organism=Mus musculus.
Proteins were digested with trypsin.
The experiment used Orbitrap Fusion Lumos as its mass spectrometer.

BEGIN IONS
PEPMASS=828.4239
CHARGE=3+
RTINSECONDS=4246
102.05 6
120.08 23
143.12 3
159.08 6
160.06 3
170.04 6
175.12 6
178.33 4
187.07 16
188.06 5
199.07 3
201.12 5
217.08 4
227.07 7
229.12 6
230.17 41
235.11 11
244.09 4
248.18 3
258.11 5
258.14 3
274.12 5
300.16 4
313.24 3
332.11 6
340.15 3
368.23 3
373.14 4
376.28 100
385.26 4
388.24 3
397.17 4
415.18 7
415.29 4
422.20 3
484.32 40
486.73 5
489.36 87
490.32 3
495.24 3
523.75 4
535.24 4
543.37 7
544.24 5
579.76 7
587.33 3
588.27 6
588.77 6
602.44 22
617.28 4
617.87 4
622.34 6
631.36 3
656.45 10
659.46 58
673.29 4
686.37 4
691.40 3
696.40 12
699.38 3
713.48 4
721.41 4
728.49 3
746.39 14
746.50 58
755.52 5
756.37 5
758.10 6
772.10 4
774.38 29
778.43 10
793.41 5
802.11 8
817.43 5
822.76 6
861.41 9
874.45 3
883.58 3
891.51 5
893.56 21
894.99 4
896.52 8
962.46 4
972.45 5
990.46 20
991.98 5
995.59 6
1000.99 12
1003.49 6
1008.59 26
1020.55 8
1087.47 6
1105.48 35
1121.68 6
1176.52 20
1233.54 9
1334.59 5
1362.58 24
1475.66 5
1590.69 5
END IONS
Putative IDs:
1) (tmt)-SGDGK(succ)SEDAGELDFSGLLK(tmt): very likely
Monoisotopic mass: 2482.2481 Da | Share of listed intensity explained: 72% | Cleavages seen: 14 of 18 | Protein match: Myosin-binding protein C, fast-type (Mybpc2, Q5XKE0) | Protein's organism: Mus musculus
Fragment matches: 376.28 (y1+ +K(tmt)); 489.36 (y2+ +L); 602.44 (y3+ +L); 659.46 (y4+ +G); 746.50 (y5+ +S); 893.56 (y6+ +F); 1008.59 (y7+ +D); 1121.68 (y8+ +L); 774.38 (b5+); 861.41 (b6+ +S); 990.46 (b7+ +E); 1105.48 (b8+ +D); 1176.52 (b9+ +A); 588.77 (b9++); 1233.54 (b10+ +G); 617.28 (b10++); 1362.58 (b11+ +E); 1475.66 (b12+ +L); 1590.69 (b13+ +D); 728.49 (y5-H2O+); 756.37 (b5-H2O+); 422.20 (b6-H2O++); 972.45 (b7-H2O+); 486.73 (b7-H2O++); 1087.47 (b8-H2O+); 544.24 (b8-H2O++); 579.76 (b9-H2O++); 746.39 (a5+); 962.46 (a7+); 1334.59 (a11+); 159.08 (DA-CO internal); 187.07 (DA internal); 199.07 (SE-H2O internal); 201.12 (LD-CO internal); 217.08 (SE internal); 229.12 (LD internal); 235.11 (FS internal); 244.09 (DAG internal); 258.11 (AGE internal); 258.14 (SGL internal); 300.16 (GEL internal); 332.11 (SED internal); 373.14 (EDAG internal); 415.18 (GELD internal); 102.05 (immonium E); 120.08 (immonium F); 230.17 (intact tag)